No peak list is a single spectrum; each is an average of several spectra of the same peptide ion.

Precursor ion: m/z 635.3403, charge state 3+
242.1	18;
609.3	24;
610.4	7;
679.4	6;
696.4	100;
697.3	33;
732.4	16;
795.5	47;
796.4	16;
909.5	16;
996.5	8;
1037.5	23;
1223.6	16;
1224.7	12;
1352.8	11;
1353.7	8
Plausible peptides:
- YFLQEWELVSAILHR - 0.99
Formula: C91H134N22O23; Explained intensity: 86%; Cleavages seen: 7 of 14; Order not fixed by the main ion series: Y1-Q4, A11-R15
Ion assignments:
609.3 → y5
696.4 → y6
795.5 → y7
1037.5 → y9
1223.6 → y10
1352.8 → y11
996.5 → b7
679.4 → y6-NH3
610.4 → y5 iso1
697.3 → y6 iso1
796.4 → y7 iso1
1224.7 → y10 iso1
1353.7 → y11 iso1

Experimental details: Derived from Zea mays. The peptide ions were fragmented by HCD. Fragment m/z values are accurate only to about 0.5.